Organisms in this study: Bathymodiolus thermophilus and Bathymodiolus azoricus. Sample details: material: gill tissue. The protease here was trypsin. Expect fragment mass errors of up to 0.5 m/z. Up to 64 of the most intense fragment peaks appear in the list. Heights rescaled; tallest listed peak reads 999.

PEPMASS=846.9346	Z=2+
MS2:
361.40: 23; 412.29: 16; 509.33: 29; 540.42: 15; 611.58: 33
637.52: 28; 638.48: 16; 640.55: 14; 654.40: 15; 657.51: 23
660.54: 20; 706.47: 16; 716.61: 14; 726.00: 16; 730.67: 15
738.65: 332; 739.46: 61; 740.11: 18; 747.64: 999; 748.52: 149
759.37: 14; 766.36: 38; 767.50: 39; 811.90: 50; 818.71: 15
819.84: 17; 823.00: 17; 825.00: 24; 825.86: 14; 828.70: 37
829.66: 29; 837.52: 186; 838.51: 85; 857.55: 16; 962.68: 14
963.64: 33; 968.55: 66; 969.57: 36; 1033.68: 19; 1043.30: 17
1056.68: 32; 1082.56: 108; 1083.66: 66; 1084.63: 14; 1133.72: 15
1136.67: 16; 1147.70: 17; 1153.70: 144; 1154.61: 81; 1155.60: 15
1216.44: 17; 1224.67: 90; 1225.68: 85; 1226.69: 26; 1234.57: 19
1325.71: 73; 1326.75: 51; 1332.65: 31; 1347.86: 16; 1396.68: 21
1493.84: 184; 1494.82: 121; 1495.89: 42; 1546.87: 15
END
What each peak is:
- y14^2+, 747.64
- y14-H2O^2+, 738.65
- y7, 837.52
- y14, 1493.84
- y10, 1153.70
- y14 iso1, 1494.82
- y9, 1082.56
- y11, 1224.67
- y11 iso1, 1225.68
- y10 iso1, 1154.61
- y12, 1325.71
- y8, 968.55
- y9 iso1, 1083.66
- y12 iso1, 1326.75
- y6, 766.36
- y8 iso1, 969.57
- b7, 611.58
- b11, 1056.68
- b13, 1332.65
- y5, 637.52
- y3, 361.40
- y13, 1396.68
- b15, 1546.87
Proposed peptide: AKPATAANMAEFETIK
Certainty: secure, 99%
PTMs: none | Theoretical neutral mass: 1691.8553 Da | Precursor mass error: -0.4 ppm | Intensity explained: 73% | Cleavages seen: 12 of 15 | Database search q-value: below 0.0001 | Observed mass: 1691.855 Da | Order taken from the database: A1-K2, F12-E13, T14-I15